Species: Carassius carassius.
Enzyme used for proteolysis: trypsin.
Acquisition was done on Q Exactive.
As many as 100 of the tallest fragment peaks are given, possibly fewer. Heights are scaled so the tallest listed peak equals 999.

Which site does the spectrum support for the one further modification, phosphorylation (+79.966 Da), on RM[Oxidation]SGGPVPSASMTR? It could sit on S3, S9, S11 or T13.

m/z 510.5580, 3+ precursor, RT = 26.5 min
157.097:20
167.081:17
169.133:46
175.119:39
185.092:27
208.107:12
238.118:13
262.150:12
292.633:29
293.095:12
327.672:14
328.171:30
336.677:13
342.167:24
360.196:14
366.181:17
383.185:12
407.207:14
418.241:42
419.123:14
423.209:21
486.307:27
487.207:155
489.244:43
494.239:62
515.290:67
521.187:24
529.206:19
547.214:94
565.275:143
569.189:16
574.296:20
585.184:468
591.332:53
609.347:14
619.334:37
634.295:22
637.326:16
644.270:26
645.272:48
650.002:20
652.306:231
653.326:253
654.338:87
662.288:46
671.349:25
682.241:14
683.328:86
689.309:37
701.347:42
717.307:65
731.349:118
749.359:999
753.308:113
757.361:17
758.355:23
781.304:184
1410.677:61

Result: site S3, RM[Oxidation]S[Phospho]GGPVPSASMTR. Checked against b5 at 585.184, y6 at 652.306 and y7 at 749.359: S3 fits, no fit for S9. The observation of b5 at 585.184, y6 at 652.306 and y7 at 749.359 is consistent with S3 and inconsistent with S11. The ions b5 at 585.184, y6 at 652.306 and y7 at 749.359 fit S3 and not T13.

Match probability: 99%
Peaks accounted for:
* 157.097 = internal PS-CO
* 167.081 = internal PS-H2O
* 175.119 = y1
* 185.092 = internal PS
* 292.633 = b6-H3PO4++
* 293.095 = b5++
* 342.167 = b7-H3PO4++
* 366.181 = y7-H2O++
* 407.207 = y3
* 487.207 = b5-H3PO4
* 494.239 = y4
* 521.187 = b5-CH4SO
* 565.275 = y5
* 585.184 = b5
* 634.295 = y6-H2O
* 652.306 = y6
* 682.241 = b6
* 683.328 = b7-H3PO4
* 717.307 = b7-CH4SO
* 731.349 = y7-H2O
* 749.359 = y7
* 753.308 = a7
* 781.304 = b7